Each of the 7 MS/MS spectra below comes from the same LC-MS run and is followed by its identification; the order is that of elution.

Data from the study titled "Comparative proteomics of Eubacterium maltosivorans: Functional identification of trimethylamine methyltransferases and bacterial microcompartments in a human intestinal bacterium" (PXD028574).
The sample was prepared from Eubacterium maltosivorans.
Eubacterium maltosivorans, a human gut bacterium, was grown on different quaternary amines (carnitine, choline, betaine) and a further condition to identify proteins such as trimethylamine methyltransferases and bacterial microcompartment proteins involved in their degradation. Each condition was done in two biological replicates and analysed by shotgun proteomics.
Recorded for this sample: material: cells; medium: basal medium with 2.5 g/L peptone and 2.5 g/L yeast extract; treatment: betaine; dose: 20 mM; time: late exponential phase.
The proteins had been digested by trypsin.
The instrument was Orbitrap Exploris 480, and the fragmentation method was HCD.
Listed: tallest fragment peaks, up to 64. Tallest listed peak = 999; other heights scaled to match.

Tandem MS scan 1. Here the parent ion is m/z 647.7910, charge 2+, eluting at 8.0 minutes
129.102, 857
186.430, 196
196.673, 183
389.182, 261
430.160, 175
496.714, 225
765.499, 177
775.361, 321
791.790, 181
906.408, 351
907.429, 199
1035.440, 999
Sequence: MKEMEEAAEAR
Conf.: 90%
Formula: C51H87N15O20S2; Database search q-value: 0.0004; Residues whose order the peaks leave open: M1-K2, E5-R11
Assigned peaks: b3 389.182; y7 775.361; y8 906.408; y9 1035.440

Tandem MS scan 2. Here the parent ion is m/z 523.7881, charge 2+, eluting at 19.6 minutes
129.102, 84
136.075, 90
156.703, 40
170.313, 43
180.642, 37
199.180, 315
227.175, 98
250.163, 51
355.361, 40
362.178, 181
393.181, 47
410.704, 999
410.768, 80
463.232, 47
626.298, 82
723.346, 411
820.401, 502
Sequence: ILPPYMGQK
Conf.: 99%
Formula: C49H79N11O12S; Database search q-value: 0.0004; Residues whose order the peaks leave open: M6-K9
Assigned peaks: y1-H2O 129.102; Imm-Y 136.075; a2 199.180; b2 227.175; y6++ 362.178; y7++ 410.704; y4 463.232; y5 626.298; y6 723.346; y7 820.401

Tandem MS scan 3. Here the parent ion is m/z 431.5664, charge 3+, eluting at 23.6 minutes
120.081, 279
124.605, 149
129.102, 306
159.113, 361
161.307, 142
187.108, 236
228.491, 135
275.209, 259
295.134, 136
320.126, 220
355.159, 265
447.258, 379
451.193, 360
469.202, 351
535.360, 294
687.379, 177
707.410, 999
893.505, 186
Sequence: QGDVSVGDFLKK
Conf.: 90%
Formula: C57H93N15O19; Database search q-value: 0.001; Residues whose order the peaks leave open: Q1-V4, S5-V6, G7-D8, F9-L10
Assigned peaks: Imm-F 120.081; y1-H2O 129.102; internal VS-CO 159.113; internal VS 187.108; y2 275.209; internal GDF 320.126; y8++ 447.258; b5-H2O 469.202; y4 535.360; y6 707.410; y8 893.505

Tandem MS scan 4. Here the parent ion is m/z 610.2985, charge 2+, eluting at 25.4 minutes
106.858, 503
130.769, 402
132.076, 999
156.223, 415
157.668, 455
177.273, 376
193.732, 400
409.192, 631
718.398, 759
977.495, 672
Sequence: NQGAMPLVMMK
Conf.: 90%
Formula: C51H90N14O14S3; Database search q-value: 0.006; Residues whose order the peaks leave open: N1-Q2, G3-M5, P6-V8, M9-K11
Assigned peaks: y3 409.192; y6 718.398; y9 977.495

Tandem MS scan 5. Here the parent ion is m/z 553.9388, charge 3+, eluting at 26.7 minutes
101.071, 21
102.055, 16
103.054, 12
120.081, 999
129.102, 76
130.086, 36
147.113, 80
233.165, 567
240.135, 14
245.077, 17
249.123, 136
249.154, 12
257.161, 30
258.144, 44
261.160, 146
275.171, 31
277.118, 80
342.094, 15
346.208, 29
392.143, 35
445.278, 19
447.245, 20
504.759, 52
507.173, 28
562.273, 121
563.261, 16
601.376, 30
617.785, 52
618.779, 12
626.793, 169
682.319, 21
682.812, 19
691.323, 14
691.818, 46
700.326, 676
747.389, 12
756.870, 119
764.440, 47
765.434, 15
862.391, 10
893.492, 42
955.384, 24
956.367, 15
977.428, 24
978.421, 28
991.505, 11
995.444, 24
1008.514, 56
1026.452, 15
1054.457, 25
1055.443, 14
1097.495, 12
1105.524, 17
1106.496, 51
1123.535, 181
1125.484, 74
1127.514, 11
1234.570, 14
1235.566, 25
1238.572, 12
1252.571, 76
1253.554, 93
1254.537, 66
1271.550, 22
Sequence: FLFEDDEYRVAQK
Conf.: 99%
Formula: C76H110N18O24; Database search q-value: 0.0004; Residues whose order the peaks leave open: none
Assigned peaks: Imm-Q 101.071; Imm-E 102.055; Imm-F 120.081; y1-H2O 129.102; y1-NH3 130.086; y1 147.113; a2 233.165; internal ED 245.077; internal FE-CO 249.123; y2-H2O 257.161; y2-NH3 258.144; b2 261.160; y2 275.171; internal FE 277.118; y3 346.208; internal FED 392.143; y4 445.278; y7++ 447.245; y8++ 504.759; internal FEDD 507.173; y9++ 562.273; y5 601.376; y10-H2O++ 617.785; y10++ 626.793; y11-H2O++ 691.323; y11-NH3++ 691.818; y11++ 700.326; y12++ 756.870; y6 764.440; y7 893.492; y8 1008.514; y9-H2O 1105.524; y9 1123.535; y10-H2O 1234.570; y10-NH3 1235.566; y10 1252.571

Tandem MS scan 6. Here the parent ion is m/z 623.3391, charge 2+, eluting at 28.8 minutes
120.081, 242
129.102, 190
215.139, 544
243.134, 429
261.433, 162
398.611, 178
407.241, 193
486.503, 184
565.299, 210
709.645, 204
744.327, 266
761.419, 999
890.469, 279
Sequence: ELLEPVFVDGK
Conf.: 90%
Formula: C58H92N12O18; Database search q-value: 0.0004; Residues whose order the peaks leave open: E1-L2, P5-V6, F7-K11
Assigned peaks: Imm-F 120.081; y1-H2O 129.102; a2 215.139; b2 243.134; y5 565.299; y7 761.419; y8 890.469

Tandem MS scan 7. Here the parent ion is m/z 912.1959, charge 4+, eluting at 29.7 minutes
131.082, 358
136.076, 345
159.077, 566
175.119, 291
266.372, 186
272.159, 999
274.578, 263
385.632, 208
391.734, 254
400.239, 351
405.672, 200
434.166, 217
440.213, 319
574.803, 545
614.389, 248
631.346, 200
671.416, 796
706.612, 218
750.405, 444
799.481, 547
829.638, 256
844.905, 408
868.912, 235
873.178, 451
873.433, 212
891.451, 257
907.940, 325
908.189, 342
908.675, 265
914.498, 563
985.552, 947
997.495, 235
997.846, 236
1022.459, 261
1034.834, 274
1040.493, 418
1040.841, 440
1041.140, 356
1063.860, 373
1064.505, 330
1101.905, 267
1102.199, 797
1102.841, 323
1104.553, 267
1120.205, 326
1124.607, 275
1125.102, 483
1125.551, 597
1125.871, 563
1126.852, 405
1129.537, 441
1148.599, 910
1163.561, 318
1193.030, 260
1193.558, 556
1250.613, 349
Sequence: SALANAENNHNM[Oxidation]DPEKLYIDQIYADQGPTLKR
Conf.: 90%
Formula: C156H245N45O54S; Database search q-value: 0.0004; Residues whose order the peaks leave open: S1-A2, A4-N5, A6-H10, N11-D13, P14-Q21, P28-K31
Assigned peaks: a2 131.082; Imm-Y 136.076; b2 159.077; y1 175.119; b3 272.159; y7-NH3++ 391.734; y7++ 400.239; b5-NH3 440.213; y10++ 574.803; y5 614.389; y11++ 631.346; y6 671.416; y7 799.481; parent-NH3++++ 907.940; parent-NH3++++ isotope 908.189; y8 914.498; y9 985.552; b10 1022.459; y27+++ 1063.860; y19++ 1124.607; y19++ isotope 1125.102; y29+++ 1125.551; y10 1148.599; b21++ 1193.030